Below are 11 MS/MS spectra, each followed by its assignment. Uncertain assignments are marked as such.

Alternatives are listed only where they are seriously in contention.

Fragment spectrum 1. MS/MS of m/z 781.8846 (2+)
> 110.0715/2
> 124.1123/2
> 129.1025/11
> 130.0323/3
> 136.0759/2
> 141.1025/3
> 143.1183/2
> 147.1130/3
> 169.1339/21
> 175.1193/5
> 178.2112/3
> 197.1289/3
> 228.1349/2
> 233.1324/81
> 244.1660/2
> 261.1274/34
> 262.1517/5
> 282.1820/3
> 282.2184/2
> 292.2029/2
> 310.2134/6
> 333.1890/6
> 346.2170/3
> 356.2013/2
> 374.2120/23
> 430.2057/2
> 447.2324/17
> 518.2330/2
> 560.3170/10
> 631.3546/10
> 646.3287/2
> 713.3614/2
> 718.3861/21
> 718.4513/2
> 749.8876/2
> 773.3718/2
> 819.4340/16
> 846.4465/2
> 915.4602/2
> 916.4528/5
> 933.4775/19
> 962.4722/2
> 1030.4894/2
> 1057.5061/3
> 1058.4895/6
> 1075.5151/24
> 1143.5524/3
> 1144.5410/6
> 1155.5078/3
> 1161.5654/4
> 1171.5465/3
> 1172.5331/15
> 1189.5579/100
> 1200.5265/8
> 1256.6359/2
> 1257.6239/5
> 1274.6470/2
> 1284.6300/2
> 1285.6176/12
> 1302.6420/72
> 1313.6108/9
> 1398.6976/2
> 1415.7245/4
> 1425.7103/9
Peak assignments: none
Candidate sequences: none found

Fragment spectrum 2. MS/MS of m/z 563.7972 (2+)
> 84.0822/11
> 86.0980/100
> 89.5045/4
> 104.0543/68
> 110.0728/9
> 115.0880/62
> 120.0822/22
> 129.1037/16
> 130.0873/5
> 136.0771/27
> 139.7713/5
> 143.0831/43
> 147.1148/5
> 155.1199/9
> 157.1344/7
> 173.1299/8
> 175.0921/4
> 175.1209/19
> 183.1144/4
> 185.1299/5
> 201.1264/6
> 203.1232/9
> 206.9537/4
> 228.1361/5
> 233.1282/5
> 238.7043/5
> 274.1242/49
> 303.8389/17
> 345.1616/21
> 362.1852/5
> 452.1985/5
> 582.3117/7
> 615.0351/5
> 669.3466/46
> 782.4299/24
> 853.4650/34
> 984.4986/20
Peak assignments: {"86.0980": "Imm-L/I", "104.0543": "Imm-M", "136.0771": "Imm-Y", "157.1344": "internal AI-CO", "173.1299": "internal IS-CO", "175.1209": "y1+", "183.1144": "internal IS-H2O", "185.1299": "internal AI", "201.1264": "internal IS", "452.1985": "y3-NH3+", "582.3117": "y4+", "669.3466": "y5+", "782.4299": "y6+", "853.4650": "y7+", "984.4986": "y8+"}
Candidate sequences:
- (+42.01)-VMAISLYMR selected as M+1 | almost certain, 99%
PTMs: acetylation on the N-terminus
Molecular formula: C50H84N12O13S2
Backbone bonds with an ion: 6 of 8
Residues the ladder does not order: L6-M8

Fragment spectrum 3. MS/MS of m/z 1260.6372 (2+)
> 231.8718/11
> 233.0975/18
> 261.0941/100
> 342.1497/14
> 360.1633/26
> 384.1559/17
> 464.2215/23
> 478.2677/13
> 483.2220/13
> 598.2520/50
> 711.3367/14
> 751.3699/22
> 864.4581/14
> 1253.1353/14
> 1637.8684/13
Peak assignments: none
Candidate sequences: unassigned

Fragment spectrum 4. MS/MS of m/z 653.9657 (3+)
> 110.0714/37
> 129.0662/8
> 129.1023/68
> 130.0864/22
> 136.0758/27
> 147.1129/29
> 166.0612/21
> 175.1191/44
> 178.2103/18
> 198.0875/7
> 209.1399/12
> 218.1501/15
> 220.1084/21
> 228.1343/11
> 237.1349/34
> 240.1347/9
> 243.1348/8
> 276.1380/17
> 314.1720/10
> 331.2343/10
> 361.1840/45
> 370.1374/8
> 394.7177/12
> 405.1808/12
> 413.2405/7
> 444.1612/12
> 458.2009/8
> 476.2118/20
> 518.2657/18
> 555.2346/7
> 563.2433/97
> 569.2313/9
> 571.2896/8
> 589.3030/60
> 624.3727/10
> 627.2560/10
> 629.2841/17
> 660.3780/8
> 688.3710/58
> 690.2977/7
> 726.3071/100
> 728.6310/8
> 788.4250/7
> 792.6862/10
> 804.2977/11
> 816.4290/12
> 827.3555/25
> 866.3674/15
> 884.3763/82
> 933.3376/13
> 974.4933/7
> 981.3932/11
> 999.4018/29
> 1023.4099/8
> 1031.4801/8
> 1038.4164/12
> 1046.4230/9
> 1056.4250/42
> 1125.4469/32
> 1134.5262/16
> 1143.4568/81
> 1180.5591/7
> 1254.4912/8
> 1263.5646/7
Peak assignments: {"136.0758": "Imm-Y", "175.1191": "y1+", "228.1343": "internal VQ", "243.1348": "internal EL", "276.1380": "b2+", "314.1720": "internal ELA", "361.1840": "y3+", "405.1808": "b3+", "413.2405": "internal ELAV", "458.2009": "y4-H2O+", "476.2118": "y4+", "518.2657": "b4+", "563.2433": "y5+", "571.2896": "b5-H2O+", "589.3030": "b5+", "624.3727": "b6-CH4SO+", "627.2560": "y12-H2O++", "660.3780": "a6+", "688.3710": "b6+", "726.3071": "y6+", "788.4250": "a7+", "816.4290": "b7+", "827.3555": "y7+", "866.3674": "y8-H2O+", "884.3763": "y8+", "981.3932": "y9-H2O+", "999.4018": "y9+", "1038.4164": "y10-H2O+", "1056.4250": "y10+", "1125.4469": "y11-H2O+", "1143.4568": "y11+", "1254.4912": "y12-NH3+"}
Candidate sequences:
- M(+15.99)KELAVQSGN(+0.98)GTYSDADR selected as M+1 | almost certain, 99%
PTMs: oxidation on M1 and deamidation on N10
Molecular formula: C79H127N23O33S
Backbone bonds with an ion: 15 of 17
Residues the ladder does not order: M1-K2, A16-D17

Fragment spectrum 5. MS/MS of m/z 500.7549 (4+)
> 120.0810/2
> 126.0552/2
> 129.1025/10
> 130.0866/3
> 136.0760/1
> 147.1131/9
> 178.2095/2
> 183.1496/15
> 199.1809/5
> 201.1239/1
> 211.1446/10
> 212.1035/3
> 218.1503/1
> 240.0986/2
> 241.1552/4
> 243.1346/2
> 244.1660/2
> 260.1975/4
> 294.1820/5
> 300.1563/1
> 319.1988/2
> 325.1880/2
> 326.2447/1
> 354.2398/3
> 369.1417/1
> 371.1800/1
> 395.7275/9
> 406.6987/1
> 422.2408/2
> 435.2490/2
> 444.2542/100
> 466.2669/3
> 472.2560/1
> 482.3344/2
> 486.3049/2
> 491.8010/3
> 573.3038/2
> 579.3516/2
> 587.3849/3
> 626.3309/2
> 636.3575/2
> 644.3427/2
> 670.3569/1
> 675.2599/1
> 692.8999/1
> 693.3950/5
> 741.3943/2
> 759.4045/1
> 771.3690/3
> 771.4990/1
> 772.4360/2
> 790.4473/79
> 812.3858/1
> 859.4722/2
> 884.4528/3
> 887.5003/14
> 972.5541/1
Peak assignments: none
Candidate sequences: no reliable match

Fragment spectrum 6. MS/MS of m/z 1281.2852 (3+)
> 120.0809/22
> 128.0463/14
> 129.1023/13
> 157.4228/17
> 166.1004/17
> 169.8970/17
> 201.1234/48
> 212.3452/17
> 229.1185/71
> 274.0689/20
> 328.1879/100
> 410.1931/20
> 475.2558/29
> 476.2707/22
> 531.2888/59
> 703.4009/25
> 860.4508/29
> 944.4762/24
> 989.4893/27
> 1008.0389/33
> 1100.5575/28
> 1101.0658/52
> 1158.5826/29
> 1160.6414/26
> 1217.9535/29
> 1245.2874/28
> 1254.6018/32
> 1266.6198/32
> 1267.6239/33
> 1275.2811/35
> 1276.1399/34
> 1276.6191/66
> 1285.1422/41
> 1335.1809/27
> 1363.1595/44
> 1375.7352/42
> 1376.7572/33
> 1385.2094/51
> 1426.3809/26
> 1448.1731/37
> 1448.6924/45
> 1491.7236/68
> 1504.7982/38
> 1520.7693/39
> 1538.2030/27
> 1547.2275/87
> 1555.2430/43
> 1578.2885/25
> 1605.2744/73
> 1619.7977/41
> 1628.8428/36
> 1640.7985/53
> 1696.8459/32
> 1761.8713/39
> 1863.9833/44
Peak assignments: none
Candidate sequences: not identified

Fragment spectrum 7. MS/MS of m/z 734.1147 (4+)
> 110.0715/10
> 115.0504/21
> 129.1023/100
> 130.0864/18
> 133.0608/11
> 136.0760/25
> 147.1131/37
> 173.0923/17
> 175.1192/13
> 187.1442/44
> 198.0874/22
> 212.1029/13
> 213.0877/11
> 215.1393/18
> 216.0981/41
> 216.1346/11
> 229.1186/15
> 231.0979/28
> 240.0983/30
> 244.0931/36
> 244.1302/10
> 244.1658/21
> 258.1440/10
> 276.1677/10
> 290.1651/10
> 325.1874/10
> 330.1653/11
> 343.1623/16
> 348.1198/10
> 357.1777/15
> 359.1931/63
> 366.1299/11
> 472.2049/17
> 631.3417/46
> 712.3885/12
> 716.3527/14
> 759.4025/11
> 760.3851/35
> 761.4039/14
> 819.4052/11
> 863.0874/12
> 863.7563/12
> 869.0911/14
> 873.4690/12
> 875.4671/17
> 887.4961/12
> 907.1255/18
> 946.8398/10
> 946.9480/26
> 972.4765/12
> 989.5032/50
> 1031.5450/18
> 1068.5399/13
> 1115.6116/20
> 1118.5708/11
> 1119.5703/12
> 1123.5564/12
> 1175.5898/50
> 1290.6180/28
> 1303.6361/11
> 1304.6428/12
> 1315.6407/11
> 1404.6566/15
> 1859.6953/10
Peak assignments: none
Candidate sequences: unknown

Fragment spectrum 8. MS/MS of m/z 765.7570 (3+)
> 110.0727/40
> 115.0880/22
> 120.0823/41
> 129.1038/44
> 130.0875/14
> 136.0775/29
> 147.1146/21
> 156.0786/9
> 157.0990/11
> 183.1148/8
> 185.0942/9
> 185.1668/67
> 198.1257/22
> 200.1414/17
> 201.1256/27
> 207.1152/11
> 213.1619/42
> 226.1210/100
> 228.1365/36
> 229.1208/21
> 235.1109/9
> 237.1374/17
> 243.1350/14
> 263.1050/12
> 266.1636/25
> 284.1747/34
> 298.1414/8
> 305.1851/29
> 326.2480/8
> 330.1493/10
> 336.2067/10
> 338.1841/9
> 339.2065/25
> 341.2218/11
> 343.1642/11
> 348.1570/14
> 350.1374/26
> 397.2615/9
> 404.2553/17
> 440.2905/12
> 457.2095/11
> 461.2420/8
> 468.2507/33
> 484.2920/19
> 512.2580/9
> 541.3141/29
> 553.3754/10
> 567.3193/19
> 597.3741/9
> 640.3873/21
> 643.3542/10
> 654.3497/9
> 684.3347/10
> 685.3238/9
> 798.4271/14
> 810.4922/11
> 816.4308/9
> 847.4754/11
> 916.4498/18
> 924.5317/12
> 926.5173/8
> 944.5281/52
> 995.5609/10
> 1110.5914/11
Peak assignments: {"110.0727": "Imm-H", "129.1038": "y1-H2O+", "130.0875": "y1-NH3+", "136.0775": "Imm-Y", "147.1146": "y1+", "185.1668": "a2+", "213.1619": "b2+", "266.1636": "y2-H2O+", "284.1747": "y2+", "326.2480": "b3+", "330.1493": "internal PSY-H2O", "338.1841": "internal SLH", "341.2218": "internal IIN", "343.1642": "internal NID", "348.1570": "internal PSY", "397.2615": "y3+", "440.2905": "b4+", "457.2095": "internal NIDN", "461.2420": "internal IPSY", "484.2920": "y4+", "553.3754": "b5+", "597.3741": "y5+", "847.4754": "y7+", "926.5173": "y8-H2O+", "944.5281": "y8+"}
Candidate sequences:
- VIINIDNN(+0.98)LDLIPSYLSLHK | about even, 45%
- VIINIDN(+0.98)NLDLIPSYLSLHK | less likely, 35%
- VIINIDNNLDLIPSYLSLHK selected as M+1 | less likely, 15%

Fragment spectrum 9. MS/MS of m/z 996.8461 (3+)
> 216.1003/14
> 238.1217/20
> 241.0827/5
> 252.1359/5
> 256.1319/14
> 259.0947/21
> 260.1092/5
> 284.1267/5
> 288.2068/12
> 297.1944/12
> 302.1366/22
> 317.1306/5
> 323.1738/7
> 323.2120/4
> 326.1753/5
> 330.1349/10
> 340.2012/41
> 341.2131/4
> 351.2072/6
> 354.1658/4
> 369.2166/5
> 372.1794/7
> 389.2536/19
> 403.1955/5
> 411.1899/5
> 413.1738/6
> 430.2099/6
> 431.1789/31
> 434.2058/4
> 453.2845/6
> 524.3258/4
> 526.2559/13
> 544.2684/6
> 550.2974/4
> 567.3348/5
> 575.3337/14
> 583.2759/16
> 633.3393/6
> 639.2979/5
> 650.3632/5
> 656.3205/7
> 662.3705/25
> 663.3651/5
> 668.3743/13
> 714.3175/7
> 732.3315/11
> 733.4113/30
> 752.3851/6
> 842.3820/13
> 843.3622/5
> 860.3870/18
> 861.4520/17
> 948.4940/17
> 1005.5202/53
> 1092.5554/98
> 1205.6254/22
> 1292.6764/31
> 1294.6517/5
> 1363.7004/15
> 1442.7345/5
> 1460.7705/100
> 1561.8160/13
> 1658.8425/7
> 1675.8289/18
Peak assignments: {"216.1003": "internal NT", "238.1217": "internal PAS-H2O", "241.0827": "internal EE-H2O", "256.1319": "internal PAS", "259.0947": "internal EE", "260.1092": "internal MQ", "284.1267": "b3-H2O+", "288.2068": "y2+", "302.1366": "b3+", "317.1306": "internal GMQ", "323.1738": "y5-NH3++", "330.1349": "internal AEE", "354.1658": "internal EEL-H2O", "369.2166": "internal PASL", "372.1794": "internal EEL", "389.2536": "y3+", "413.1738": "b4-H2O+", "430.2099": "internal LGMQ", "431.1789": "b4+", "526.2559": "b5-H2O+", "544.2684": "b5+", "575.3337": "y4+", "583.2759": "b6-H2O+", "656.3205": "b12++", "662.3705": "y5+", "663.3651": "y5+ iso1", "714.3175": "b7-H2O+", "732.3315": "b7+", "733.4113": "y6+", "842.3820": "b8-H2O+", "843.3622": "b8-NH3+", "860.3870": "b8+", "861.4520": "y7+", "948.4940": "y8+", "1005.5202": "y9+", "1092.5554": "y10+", "1205.6254": "y11+", "1292.6764": "y12+", "1294.6517": "b12-NH3+", "1363.7004": "y13+", "1442.7345": "y14-H2O+", "1460.7705": "y14+", "1561.8160": "y15+", "1658.8425": "y16-NH3+", "1675.8289": "y16+"}
Candidate sequences:
- TAEELGMQPAK(+42.01)INTPASLSGSQASWTLR selected as M+2 | almost certain, 99%
PTMs: acetylation on K11
Molecular formula: C128H208N36O44S
Backbone bonds with an ion: 20 of 27
Residues the ladder does not order: T1-E3, G6-M7, P9-I12, L27-R28

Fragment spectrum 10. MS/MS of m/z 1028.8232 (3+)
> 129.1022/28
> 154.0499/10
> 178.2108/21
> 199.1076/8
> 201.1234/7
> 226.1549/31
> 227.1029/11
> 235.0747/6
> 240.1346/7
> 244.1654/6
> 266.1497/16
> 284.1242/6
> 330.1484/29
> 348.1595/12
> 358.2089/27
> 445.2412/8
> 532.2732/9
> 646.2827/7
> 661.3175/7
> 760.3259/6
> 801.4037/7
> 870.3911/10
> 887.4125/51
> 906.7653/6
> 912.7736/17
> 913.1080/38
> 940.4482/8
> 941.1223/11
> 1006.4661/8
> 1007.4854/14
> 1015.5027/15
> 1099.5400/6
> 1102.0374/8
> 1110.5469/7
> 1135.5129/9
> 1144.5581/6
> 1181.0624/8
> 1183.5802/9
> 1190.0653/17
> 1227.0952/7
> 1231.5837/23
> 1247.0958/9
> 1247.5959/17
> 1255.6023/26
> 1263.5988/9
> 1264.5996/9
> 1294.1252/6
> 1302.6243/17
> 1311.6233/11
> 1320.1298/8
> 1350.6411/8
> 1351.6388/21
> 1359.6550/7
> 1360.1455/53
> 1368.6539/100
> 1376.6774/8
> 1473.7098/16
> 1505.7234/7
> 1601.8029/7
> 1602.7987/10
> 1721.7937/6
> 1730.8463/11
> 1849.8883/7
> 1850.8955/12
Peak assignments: {"199.1076": "internal PE-CO", "201.1234": "b2+", "226.1549": "internal KP", "227.1029": "internal PE", "235.0747": "internal SM(+15.99)", "284.1242": "internal PEG", "330.1484": "b3-H2O+", "348.1595": "b3+", "358.2089": "y3+", "445.2412": "y4+", "532.2732": "y5+", "646.2827": "internal PEGSFQ", "661.3175": "y6+", "801.4037": "y14++", "870.3911": "y8-NH3+", "887.4125": "y8+", "912.7736": "y24+++", "913.1080": "y24+++ iso1", "1015.5027": "y9+", "1144.5581": "y10+", "1183.5802": "y20++", "1227.0952": "y21++", "1231.5837": "y11+", "1247.0958": "y22-NH3++", "1247.5959": "y22-NH3++ iso1", "1255.6023": "y22++", "1359.6550": "y24-H2O++", "1360.1455": "y24-NH3++", "1368.6539": "y24++", "1473.7098": "y13+", "1601.8029": "y14+", "1602.7987": "y14+ iso1", "1730.8463": "y15+"}
Candidate sequences:
- ISM(+15.99)PEGSFQNFVEKIESEKPEESSPKN selected as M+1 | almost certain, 99%
PTMs: oxidation on M3
Molecular formula: C133H207N33O49S
Backbone bonds with an ion: 16 of 26
Residues the ladder does not order: I1-S2, P4-E5, F8-V12, I15-E16, P20-E21, P25-N27

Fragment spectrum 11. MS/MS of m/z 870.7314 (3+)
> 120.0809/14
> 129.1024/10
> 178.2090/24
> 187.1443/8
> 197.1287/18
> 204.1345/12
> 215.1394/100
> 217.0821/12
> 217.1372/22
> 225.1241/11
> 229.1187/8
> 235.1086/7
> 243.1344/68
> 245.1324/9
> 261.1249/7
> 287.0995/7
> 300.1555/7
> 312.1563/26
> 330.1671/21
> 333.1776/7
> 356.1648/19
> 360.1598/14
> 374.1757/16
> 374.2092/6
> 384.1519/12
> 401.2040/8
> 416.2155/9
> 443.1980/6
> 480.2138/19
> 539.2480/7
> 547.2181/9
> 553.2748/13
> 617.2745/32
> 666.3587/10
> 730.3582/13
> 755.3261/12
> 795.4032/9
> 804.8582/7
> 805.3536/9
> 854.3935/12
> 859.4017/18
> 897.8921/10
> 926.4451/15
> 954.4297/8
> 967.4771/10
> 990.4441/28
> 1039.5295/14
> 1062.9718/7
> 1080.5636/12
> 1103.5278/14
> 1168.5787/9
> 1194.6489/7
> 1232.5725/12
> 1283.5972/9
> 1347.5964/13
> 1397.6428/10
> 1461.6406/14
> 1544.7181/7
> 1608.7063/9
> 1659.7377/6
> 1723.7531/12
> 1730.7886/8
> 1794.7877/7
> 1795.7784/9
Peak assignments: {"120.0809": "Imm-F", "129.1024": "y1-H2O+", "204.1345": "y2+", "215.1394": "a2+", "217.0821": "internal DT", "217.1372": "internal IM-CO", "225.1241": "b2-H2O+", "229.1187": "internal LD", "243.1344": "b2+", "245.1324": "internal IM", "300.1555": "internal LAD", "312.1563": "internal LDT-H2O", "330.1671": "internal LDT", "333.1776": "y3+", "356.1648": "b3-H2O+", "360.1598": "internal MLD", "374.1757": "b3+", "401.2040": "internal DTLA", "416.2155": "y4-CH4SO+", "480.2138": "y4+", "553.2748": "y5-CH4SO+", "617.2745": "y5+", "666.3587": "y6-CH4SO+", "730.3582": "y6+", "795.4032": "y7-CH4SO+", "804.8582": "y13++", "805.3536": "y13++ iso1", "859.4017": "y7+", "897.8921": "y15++", "926.4451": "y8-CH4SO+", "954.4297": "y16++", "990.4441": "y8+", "1039.5295": "y9-CH4SO+", "1103.5278": "y9+", "1168.5787": "y10-CH4SO+", "1232.5725": "y10+", "1283.5972": "y11-CH4SO+", "1347.5964": "y11+", "1397.6428": "y12-CH4SO+", "1461.6406": "y12+", "1544.7181": "y13-CH4SO+", "1608.7063": "y13+", "1659.7377": "y14-CH4SO+", "1730.7886": "y15-CH4SO+", "1794.7877": "y15+", "1795.7784": "y15+ iso1"}
Candidate sequences:
- EIMLDTLADFNDELMELHM(+15.99)EGK | almost certain, 99%
PTMs: oxidation on M19
Molecular formula: C111H176N26O40S3
Backbone bonds with an ion: 16 of 21
Residues the ladder does not order: E1-I2, L4-T6, A8-D9, G21-K22

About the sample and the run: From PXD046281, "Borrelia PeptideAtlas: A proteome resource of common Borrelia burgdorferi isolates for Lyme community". Source species: Borreliella burgdorferi. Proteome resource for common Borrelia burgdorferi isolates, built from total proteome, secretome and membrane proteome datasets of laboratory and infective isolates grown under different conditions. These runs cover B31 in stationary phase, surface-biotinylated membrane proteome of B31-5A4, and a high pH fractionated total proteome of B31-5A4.